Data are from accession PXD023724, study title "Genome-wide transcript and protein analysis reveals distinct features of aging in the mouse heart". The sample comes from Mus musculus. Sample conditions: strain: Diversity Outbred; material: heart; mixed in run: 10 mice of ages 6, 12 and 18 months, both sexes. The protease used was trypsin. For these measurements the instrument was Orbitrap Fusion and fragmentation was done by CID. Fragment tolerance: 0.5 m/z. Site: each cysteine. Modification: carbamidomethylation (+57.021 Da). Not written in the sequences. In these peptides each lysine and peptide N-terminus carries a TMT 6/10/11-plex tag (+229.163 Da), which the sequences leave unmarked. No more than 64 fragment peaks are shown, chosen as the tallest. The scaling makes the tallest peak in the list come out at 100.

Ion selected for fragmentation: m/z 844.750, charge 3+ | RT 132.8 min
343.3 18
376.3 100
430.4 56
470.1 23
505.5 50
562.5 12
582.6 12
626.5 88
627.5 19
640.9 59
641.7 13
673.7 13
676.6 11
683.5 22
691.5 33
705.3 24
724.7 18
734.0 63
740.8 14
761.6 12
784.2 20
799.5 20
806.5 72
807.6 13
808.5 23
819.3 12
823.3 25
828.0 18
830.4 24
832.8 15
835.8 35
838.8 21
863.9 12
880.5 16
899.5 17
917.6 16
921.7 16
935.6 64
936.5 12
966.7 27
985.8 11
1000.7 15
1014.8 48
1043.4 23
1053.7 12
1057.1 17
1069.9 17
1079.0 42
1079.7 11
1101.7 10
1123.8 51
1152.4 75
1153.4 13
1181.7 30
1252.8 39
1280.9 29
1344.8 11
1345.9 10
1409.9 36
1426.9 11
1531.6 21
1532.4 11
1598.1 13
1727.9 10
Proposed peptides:
* AEPVGPWSQVEGMEDWEK - very high
Modified residues: only the fixed ones; Molecular formula: C108[13C]8H172N24[15N]2O35S; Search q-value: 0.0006; From protein: Zinc-alpha-2-glycoprotein (Azgp1, Q64726); Position in protein: 63-80; Protein's organism: Mus musculus; Residues the ladder does not order: A1-E2, P3-V4, P6-W7
Fragment assignments:
- y1, 376.3
- b2, 430.4
- y2, 505.5
- y7++, 562.5
- b9-H2O++, 582.6
- b4, 626.5
- b4 13C, 627.5
- b10++, 640.9
- y9++, 676.6
- b5, 683.5
- y3, 691.5
- b12++, 734.0
- y10++, 740.8
- y11++, 784.2
- b13++, 799.5
- y4, 806.5
- y4 13C, 807.6
- b14++, 863.9
- y5-H2O, 917.6
- b15++, 921.7
- y5, 935.6
- y5 13C, 936.5
- b7, 966.7
- b16++, 1014.8
- b8, 1053.7
- b17++, 1079.0
- y7, 1123.8
- b9, 1181.7
- y8, 1252.8
- b10, 1280.9
- b11, 1409.9